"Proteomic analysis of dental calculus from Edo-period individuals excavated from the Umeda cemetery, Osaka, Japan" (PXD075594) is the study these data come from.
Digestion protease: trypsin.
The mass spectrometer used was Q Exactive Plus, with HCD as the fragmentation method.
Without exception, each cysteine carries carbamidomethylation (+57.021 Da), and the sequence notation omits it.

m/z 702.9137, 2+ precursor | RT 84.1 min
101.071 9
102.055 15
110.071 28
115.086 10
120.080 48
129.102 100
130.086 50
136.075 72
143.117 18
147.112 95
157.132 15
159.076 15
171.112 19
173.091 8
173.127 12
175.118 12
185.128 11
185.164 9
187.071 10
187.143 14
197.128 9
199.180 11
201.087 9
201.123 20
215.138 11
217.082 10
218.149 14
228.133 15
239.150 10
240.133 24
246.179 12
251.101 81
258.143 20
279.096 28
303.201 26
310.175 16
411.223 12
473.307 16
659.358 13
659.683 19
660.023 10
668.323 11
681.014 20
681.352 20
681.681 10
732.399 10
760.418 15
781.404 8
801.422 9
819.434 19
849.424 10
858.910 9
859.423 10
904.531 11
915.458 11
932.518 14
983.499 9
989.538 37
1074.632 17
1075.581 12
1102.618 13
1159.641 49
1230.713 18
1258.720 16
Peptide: VREYLASIGLGVK (very strong)
PTMs: none
Chemical formula: C64H109N17O18
Calculated monoisotopic mass: 1403.8136 Da
Matched intensity: 50%
Backbone bonds with an ion: 7 of 12
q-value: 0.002
Explained peaks:
- 102.055: imm E
- 129.102: y1-H2O
- 130.086: y1-NH3
- 136.075: imm Y
- 147.112: y1
- 228.133: GLG internal
- 239.150: b2-NH3
- 240.133: SIG-H2O internal
- 246.179: y2
- 258.143: SIG internal
- 303.201: y3
- 473.307: y5
- 732.399: b6
- 801.422: b7-H2O
- 819.434: b7
- 932.518: b8
- 989.538: b9
- 1074.632: a10
- 1102.618: b10
- 1159.641: b11
- 1230.713: a12
- 1258.720: b12